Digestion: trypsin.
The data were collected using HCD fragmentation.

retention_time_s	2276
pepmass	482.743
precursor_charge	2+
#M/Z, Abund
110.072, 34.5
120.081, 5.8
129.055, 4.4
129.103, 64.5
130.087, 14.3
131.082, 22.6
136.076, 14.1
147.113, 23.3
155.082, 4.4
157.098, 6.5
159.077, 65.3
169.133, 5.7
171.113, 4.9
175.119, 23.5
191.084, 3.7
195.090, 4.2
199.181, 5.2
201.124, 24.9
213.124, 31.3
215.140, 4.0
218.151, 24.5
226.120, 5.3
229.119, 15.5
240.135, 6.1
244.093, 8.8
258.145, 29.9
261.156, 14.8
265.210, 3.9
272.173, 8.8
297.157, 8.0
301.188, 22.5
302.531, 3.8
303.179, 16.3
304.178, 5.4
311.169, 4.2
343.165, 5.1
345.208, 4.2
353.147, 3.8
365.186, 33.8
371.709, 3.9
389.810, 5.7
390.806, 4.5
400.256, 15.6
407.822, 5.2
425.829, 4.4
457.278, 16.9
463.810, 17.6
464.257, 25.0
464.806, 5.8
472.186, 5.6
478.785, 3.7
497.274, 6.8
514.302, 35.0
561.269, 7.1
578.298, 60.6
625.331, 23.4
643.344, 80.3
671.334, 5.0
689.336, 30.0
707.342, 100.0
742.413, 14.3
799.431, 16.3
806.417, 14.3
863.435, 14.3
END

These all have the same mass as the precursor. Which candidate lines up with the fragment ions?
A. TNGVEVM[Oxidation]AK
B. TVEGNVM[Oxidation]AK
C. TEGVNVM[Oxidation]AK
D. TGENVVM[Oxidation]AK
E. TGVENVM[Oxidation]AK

E

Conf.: 0.99
Fragment matches: 129.103 is y1-H2O, 130.087 is y1-NH3, 131.082 is a2, 147.113 is y1, 157.098 is int(GV), 159.077 is b2, 201.124 is y2-NH3, 218.151 is y2, 229.119 is int(VE), 240.135 is b3-H2O, 244.093 is int(EN), 258.145 is b3, 301.188 is y3-CH4SO, 343.165 is int(VEN), 365.186 is y3, 400.256 is y4-CH4SO, 464.257 is y4, 514.302 is y5-CH4SO, 561.269 is y5-NH3, 578.298 is y5, 643.344 is y6-CH4SO, 689.336 is y6-H2O, 707.342 is y6, 742.413 is y7-CH4SO, 799.431 is y8-CH4SO, 806.417 is y7, 863.435 is y8